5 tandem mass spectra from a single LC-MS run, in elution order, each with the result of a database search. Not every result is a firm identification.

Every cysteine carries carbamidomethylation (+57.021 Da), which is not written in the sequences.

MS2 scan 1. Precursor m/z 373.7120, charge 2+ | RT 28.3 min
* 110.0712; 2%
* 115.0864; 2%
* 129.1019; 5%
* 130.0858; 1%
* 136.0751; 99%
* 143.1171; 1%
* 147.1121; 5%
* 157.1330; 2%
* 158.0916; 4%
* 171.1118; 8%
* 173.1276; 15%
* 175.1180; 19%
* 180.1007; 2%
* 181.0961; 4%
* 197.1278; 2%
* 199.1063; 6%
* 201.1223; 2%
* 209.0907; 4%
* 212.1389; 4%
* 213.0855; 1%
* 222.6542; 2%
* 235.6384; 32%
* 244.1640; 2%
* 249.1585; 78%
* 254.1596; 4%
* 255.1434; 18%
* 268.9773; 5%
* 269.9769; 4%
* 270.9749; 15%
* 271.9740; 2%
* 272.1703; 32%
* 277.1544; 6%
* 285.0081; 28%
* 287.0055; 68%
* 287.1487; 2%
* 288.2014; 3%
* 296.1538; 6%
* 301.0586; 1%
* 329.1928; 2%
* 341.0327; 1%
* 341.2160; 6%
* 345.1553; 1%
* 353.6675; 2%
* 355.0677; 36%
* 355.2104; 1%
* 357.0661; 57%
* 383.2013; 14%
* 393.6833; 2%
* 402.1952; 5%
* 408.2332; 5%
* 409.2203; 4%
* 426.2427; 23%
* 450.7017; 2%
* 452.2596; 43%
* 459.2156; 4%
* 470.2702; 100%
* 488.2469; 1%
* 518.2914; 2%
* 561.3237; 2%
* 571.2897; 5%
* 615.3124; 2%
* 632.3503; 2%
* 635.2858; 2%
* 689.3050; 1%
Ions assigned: Y immonium (136.08) | y1-NH3 (158.09) | internal PT-CO (171.11) | y1 (175.12) | internal PT-H2O (181.10) | internal PT (199.11) | y4^2 (235.64) | a2 (249.16) | y2-H2O (254.16) | y2-NH3 (255.14) | y2 (272.17) | b2 (277.15) | y3-H2O (355.21) | y4-H2O (452.26) | y4 (470.27)
Call: LYPTPR
Confidence in the match: weak, 50%
Next best: -

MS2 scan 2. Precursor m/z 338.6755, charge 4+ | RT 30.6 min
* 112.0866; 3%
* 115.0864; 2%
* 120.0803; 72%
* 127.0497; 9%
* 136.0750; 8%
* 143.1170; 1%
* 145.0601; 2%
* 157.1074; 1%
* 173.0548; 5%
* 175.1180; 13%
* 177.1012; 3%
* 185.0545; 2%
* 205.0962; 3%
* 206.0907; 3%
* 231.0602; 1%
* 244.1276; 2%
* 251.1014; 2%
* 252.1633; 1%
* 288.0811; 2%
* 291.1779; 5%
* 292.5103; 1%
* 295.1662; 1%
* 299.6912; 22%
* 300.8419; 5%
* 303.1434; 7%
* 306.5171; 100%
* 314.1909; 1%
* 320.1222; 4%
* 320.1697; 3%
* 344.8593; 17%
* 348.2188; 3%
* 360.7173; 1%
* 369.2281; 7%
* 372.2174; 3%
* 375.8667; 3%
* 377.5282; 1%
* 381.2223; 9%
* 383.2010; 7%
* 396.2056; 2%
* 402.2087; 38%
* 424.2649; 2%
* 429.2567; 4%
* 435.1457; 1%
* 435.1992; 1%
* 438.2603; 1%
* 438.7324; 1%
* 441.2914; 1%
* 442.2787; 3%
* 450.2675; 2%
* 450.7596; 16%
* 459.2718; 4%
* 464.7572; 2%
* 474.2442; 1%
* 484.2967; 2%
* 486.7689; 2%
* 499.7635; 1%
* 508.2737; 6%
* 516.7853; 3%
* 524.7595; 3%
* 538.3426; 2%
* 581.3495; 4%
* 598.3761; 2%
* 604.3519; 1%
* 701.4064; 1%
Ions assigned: R-NH3 immonium (112.09) | F immonium (120.08) | Y immonium (136.08) | internal GD-CO (145.06) | y1-H2O (157.11) | internal GD (173.05) | y1 (175.12) | a2 (177.10) | b2 (205.10) | internal DD (231.06) | y6^3 (252.16) | internal GDD (288.08) | y5-NH3^2 (291.18) | y5^2 (299.69) | y7^3 (306.52) | y2-NH3 (314.19) | b3 (320.12) | internal YR (320.17) | y8^3 (344.86) | y6-NH3^2 (369.23) | y9^3 (383.20) | y10^3 (402.21) | internal RPGL (424.26) | b4 (435.15) | internal DYR (435.20) | y7-NH3^2 (450.76) | y7^2 (459.27) | internal YRPG (474.24) | y4-NH3 (484.30) | y8-NH3^2 (508.27) | y8^2 (516.79) | y5-NH3 (581.35) | y5 (598.38)
Call: FGDDYRPGLRR
Confidence in the match: very strong, 99%
Next best: -

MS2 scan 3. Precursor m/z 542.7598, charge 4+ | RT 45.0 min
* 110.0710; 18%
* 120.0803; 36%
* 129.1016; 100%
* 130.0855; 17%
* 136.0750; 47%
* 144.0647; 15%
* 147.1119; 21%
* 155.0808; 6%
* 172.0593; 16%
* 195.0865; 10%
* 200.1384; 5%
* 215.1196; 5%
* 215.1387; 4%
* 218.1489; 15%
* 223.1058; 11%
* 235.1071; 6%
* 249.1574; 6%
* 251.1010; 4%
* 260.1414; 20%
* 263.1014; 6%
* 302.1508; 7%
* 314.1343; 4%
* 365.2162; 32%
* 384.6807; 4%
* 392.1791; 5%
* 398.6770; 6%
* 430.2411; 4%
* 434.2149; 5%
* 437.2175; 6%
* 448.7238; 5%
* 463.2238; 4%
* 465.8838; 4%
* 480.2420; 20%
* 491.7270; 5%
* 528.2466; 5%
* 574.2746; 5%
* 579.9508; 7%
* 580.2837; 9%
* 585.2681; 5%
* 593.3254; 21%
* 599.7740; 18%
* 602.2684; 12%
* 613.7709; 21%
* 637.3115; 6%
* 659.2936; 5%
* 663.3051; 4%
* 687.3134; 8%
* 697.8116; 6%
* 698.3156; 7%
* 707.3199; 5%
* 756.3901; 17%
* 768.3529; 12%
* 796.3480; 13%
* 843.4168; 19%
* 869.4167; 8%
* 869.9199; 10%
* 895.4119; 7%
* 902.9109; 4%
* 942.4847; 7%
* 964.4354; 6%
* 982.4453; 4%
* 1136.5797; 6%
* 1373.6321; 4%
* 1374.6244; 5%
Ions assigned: H immonium (110.07) | F immonium (120.08) | y1-H2O (129.10) | y1-NH3 (130.09) | Y immonium (136.08) | a1 (144.06) | y1 (147.11) | internal PG (155.08) | b1 (172.06) | internal HG (195.09) | y2-H2O (200.14) | y2 (218.15) | internal SY-CO (223.11) | internal DF-CO (235.11) | internal SY (251.10) | internal MK (260.14) | internal DF (263.10) | internal PGF (302.15) | y3 (365.22) | internal YLD (392.18) | internal KPGF (430.24) | y4 (480.24) | b4 (528.25) | y15^3 (579.95) | y15^3 iso1 (580.28) | b5 (585.27) | y5 (593.33) | internal PGFYH (602.27) | b10^2 (613.77) | y11^2 (637.31) | internal PGFYHG (659.29) | b11^2 (663.31) | b12-H2O^2 (697.81) | b12-H2O^2 iso1 (698.32) | y6 (756.39) | y7 (843.42) | y15^2 (869.42) | y15^2 iso1 (869.92) | y8 (942.48)
Call: [Acetyl]-EMKPGFYHGHVSYLDFAK
Confidence in the match: very strong, 99%
Next best: -

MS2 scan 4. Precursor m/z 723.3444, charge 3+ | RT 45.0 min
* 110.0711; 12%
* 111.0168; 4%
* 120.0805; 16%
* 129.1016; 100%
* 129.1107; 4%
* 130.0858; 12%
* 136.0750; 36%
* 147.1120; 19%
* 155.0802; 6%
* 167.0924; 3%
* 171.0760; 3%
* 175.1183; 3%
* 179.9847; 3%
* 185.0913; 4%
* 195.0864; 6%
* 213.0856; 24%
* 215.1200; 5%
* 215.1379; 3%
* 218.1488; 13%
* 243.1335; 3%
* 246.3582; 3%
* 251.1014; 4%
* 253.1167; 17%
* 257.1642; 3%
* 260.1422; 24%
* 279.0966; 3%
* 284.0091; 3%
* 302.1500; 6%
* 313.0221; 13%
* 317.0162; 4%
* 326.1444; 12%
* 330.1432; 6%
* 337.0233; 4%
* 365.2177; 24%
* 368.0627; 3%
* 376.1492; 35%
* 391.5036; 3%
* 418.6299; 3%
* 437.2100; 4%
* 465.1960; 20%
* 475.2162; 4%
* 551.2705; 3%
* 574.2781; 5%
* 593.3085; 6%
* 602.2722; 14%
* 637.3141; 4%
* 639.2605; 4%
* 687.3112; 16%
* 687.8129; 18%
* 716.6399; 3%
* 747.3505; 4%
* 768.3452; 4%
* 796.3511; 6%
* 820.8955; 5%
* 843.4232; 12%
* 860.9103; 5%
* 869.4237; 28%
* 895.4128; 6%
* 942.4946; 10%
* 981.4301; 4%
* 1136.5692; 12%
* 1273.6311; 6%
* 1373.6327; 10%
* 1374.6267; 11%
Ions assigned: H immonium (110.07) | F immonium (120.08) | y1-H2O (129.10) | y1-NH3 (130.09) | Y immonium (136.08) | y1 (147.11) | y2 (218.15) | internal PGF (302.15) | y3 (365.22) | internal PGFYH (602.27) | y11^2 (637.31) | y14^2 (820.90) | y7 (843.42) | y15-NH3^2 (860.91) | y15^2 (869.42) | b7 (895.41) | y8 (942.49) | y10 (1136.57) | y11 (1273.63)
Call: [Acetyl]-EMKPGFYHGHVSYLDFAK
Confidence in the match: very strong, 99%
Next best: -

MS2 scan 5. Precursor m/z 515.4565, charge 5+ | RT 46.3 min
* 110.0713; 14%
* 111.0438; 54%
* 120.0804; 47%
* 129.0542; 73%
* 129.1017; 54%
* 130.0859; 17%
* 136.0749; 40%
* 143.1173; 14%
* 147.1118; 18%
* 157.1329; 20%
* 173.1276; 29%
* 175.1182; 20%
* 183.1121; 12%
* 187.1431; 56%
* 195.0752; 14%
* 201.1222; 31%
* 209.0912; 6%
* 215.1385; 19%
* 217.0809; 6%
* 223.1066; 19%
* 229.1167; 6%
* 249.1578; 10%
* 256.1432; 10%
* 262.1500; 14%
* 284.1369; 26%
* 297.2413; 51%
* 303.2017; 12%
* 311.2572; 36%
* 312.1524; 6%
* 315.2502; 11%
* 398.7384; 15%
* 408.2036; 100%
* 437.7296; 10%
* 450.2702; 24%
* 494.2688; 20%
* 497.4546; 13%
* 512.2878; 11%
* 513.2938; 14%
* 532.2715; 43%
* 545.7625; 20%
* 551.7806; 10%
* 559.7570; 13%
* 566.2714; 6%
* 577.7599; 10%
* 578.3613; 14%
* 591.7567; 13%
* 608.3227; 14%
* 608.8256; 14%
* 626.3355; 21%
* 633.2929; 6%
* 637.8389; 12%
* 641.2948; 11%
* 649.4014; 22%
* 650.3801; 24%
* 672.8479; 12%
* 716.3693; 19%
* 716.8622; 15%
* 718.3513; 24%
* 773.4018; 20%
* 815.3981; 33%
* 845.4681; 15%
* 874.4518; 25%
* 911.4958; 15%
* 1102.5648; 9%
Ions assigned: H immonium (110.07) | F immonium (120.08) | y1-H2O (129.10) | y1-NH3 (130.09) | Y immonium (136.07) | y1 (147.11) | y3 (303.20) | y7^2 (398.74) | y4 (450.27) | y5 (578.36) | b10-H2O^2 (591.76) | y11^2 (637.84) | b11-H2O^2 (641.29) | y6 (649.40) | y8 (911.50)
Call: EM[Oxidation]KPGFYHGHVSYLDFAKFGVK
Confidence in the match: strong, 90%
Next best: -

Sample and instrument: The biological material was derived from Homo sapiens. Enzyme: trypsin. For these spectra the fragmentation method was HCD.